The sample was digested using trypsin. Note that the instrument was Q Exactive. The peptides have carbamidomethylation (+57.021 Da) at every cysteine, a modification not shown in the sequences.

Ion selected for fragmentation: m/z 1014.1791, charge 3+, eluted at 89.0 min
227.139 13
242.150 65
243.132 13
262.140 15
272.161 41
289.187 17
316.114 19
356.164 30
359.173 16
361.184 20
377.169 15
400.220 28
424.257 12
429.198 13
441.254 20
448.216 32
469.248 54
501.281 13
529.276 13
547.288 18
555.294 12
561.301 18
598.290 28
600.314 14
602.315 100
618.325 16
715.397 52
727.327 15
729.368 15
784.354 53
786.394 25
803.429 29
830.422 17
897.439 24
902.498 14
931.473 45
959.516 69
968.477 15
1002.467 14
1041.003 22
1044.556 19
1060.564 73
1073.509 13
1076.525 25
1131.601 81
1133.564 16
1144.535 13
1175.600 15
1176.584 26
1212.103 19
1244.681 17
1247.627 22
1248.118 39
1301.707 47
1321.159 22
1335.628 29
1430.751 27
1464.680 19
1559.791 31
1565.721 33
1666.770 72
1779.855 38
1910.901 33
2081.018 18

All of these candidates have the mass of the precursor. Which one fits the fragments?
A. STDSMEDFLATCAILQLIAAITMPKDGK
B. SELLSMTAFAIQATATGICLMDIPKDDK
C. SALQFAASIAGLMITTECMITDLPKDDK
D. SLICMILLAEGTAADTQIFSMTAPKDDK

Best fit: C

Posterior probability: 99%
Assignments: int. LQ at 242.150; y2 at 262.140; b3 at 272.161; y3 at 377.169; b4 at 400.220; b5-H2O at 529.276; b5 at 547.288; b6-H2O at 600.314; y5 at 602.315; b6 at 618.325; y6 at 715.397; y7 at 830.422; y8 at 931.473; y18++ at 1041.003; y9 at 1044.556; y19++ at 1076.525; y10 at 1175.600; y21++ at 1176.584; y22++ at 1212.103; y23++ at 1247.627; y23++ isotope at 1248.118; y24++ at 1321.159; y11 at 1335.628; y12 at 1464.680; y13 at 1565.721; y14 at 1666.770; y15 at 1779.855; y16 at 1910.901; y18 at 2081.018